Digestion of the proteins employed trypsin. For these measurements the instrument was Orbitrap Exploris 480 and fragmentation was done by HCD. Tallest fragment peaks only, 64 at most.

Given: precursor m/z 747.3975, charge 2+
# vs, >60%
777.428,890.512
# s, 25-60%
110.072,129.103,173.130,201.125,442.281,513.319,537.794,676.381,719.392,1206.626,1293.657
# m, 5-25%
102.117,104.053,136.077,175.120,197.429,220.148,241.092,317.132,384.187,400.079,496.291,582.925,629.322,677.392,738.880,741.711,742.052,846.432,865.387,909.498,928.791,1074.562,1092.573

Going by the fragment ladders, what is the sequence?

With m/z 747.3975 and charge 2+, the precursor has a neutral mass of 1492.780 Da.

Series: y; read from: C-terminus; start: water plus a proton (19.018):
y1 175.120: +156.102 = R
y? 442.281: +267.161 = a gap, not read here
y? 513.319: +71.038 = A
y? 676.381: +163.062 = Y
y? 777.428: +101.047 = T
y? 890.512: +113.084 = L/I
y? 1092.573: +202.061 = perhaps A + M, or C + V, or D + S (order unknown)
y? 1206.626: +114.053 = a mass that would fit N, or G + G
y? 1293.657: +87.031 = S
Step from the last y ion to MH+: 200.13 = perhaps L/I + S, or T + V (order unknown)

Partial sequence: [200.13]S[114.053][202.061]LTYA[267.161]R. I and L are not distinguished.

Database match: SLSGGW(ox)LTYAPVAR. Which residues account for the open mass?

200.13 Da is SL, whose residues add up to 200.116.
114.053 Da is GG, whose residues add up to 114.043.
202.061 Da is W(ox), whose residues add up to 202.074.
267.161 Da is PVA, whose residues add up to 267.158.
Calculated mass 1492.767 Da; observed 1492.780 Da.

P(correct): 90%
Annotation: 175.120 [y1], 442.281 [y4], 513.319 [y5], 676.381 [y6], 777.428 [y7], 890.512 [y8], 1092.573 [y9], 1206.626 [y11], 1293.657 [y12], 201.125 [b2], 496.291 [y5-NH3], 1074.562 [y9-H2O], 537.794 [y9-H2O^2+], 384.187 [b5-H2O], 173.130 [a2], 738.880 [p-NH3^2+], 136.077 [Imm-Y]